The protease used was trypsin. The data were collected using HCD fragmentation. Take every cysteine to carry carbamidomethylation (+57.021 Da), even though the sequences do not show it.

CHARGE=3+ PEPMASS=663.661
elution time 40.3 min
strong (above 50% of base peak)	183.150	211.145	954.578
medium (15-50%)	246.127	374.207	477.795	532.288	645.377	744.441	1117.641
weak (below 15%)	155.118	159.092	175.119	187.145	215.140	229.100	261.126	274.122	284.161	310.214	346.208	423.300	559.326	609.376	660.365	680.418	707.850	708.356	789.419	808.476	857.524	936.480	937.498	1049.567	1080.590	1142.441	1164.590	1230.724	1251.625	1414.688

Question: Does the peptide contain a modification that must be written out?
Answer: No, none.

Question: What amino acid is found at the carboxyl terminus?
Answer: It is arginine (R).

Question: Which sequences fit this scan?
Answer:
* CLSTIYSDLFEELKDR - firm, 99%

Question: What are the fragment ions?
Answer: y1 at 175.119 | a2 at 246.127 | b2 at 274.122 | y5 at 660.365 | y11^2+ at 707.850 | y11^2+ 13C at 708.356 | y6 at 789.419 | y7 at 936.480 | y8 at 1049.567 | y9 at 1164.590 | y10 at 1251.625 | y11 at 1414.688
Probable co-eluting peptide: PLYPIVLWAQK (2+, m/z 664.39): b2 at 211.145 | y3 at 346.208 | b3 at 374.207 | y4 at 532.288 | y5 at 645.377 | y6 at 744.441 | y7 at 857.524 | y8 at 954.578 | y9 at 1117.641 | y10 at 1230.724